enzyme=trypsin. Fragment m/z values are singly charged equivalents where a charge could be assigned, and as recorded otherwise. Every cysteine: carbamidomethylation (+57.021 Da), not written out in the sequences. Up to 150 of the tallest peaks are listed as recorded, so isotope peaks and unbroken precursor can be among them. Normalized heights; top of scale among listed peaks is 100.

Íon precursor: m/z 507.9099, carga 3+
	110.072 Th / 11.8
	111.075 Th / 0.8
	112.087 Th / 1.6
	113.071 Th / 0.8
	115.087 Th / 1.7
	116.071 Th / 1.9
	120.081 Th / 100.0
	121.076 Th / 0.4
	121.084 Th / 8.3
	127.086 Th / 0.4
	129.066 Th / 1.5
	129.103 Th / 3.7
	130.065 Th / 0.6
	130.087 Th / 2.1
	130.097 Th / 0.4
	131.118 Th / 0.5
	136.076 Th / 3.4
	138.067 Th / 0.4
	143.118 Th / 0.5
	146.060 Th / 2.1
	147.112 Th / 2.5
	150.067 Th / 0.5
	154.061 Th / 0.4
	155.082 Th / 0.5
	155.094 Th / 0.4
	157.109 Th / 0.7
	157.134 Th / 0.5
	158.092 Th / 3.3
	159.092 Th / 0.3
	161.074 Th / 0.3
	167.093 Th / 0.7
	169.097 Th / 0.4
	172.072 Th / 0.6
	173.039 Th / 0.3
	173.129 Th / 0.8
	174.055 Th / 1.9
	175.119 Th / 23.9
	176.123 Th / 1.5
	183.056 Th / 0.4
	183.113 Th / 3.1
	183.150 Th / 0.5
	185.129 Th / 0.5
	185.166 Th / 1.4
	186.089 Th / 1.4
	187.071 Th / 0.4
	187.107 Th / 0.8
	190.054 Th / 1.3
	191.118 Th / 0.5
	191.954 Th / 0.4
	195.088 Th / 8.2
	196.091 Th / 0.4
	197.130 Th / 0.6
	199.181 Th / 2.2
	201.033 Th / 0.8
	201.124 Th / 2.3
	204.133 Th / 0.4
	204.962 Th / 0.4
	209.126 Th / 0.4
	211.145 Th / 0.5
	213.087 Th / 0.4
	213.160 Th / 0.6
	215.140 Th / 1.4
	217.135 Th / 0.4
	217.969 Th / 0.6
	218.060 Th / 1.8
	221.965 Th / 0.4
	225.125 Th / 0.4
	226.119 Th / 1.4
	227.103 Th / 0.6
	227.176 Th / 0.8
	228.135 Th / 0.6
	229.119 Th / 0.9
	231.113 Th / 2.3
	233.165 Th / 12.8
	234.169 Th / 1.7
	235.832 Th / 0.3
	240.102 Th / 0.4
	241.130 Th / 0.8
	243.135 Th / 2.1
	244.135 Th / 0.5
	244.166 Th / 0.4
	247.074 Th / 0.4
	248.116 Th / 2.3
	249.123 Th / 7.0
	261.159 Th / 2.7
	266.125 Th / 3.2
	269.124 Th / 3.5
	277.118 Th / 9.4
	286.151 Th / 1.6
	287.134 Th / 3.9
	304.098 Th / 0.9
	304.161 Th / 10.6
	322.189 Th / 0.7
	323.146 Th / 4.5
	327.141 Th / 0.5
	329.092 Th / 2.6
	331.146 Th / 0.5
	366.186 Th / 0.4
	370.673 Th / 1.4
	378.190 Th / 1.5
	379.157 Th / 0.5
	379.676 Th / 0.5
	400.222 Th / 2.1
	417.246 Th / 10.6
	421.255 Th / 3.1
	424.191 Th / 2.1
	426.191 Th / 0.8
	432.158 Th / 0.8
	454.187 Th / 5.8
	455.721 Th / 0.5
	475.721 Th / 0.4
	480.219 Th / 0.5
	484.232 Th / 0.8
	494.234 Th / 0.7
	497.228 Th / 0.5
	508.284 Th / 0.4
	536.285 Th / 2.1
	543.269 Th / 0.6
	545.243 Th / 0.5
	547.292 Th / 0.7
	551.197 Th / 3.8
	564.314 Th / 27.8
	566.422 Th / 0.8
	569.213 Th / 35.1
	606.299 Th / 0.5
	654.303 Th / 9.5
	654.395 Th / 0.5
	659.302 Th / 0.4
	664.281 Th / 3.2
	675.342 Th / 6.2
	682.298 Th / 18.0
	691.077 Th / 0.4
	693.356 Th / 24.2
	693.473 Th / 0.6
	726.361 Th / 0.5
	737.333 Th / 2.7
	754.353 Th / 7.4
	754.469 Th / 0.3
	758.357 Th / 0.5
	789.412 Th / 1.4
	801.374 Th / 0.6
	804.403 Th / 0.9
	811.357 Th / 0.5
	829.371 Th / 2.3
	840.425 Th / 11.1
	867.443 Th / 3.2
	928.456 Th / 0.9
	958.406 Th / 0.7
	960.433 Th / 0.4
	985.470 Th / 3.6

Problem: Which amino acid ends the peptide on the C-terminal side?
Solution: R (arginine).

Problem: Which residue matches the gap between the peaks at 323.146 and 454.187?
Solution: The spacing comes out at 131.041. That corresponds to methionine (M), residue mass 131.040.

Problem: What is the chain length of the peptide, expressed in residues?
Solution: 13 residues long.

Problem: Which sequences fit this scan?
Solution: HGAGMDLFEFIER
Confidence: 99%

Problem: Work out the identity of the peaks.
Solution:
Imm-F 120.081
b(6) 569.213
y(4) 564.314
y(5) 693.356
y(1) 175.119
b(7) 682.298
int LF-CO 233.165
Imm-H 110.072
y(6) 840.425
y(2) 304.161
y(3) 417.246
a(7) 654.303
int FE 277.118
Imm-F isotope 121.084
b(2) 195.088
int FE-CO 249.123
y(5)-H2O 675.342
b(5) 454.187
b(4) 323.146
y(2)-NH3 287.134
b(6)-H2O 551.197
y(1)-NH3 158.092
b(7)-H2O 664.281
b(3) 266.125
int LF 261.159
b(8) 829.371
b(3)-H2O 248.116
int DL-CO 201.124
int IE 243.135
y(3)-NH3 400.222
int LF-CO isotope 234.169
Imm-R-NH3 112.087
y(2)-H2O 286.151
int GA 129.066
y(1) isotope 176.123
int IE-CO 215.140
int GMD 304.098
int DL 229.119
Imm-H isotope 111.075
a(5) 426.191
b(9) 958.406
y(4)-NH3 547.292
y(1)-H2O 157.109
a(2) 167.093
a(8) 801.374
int IE isotope 244.135
b(8)-H2O 811.357
b(2) isotope 196.091
y(3)++ 209.126
int MD 247.074
int IE-H2O 225.125

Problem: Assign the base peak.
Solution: The identity of the m/z 120.081 peak is Imm-F: the immonium ion of phenylalanine.

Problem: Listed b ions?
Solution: b2, b3, b4, b5, b6, b7, b8 and b9.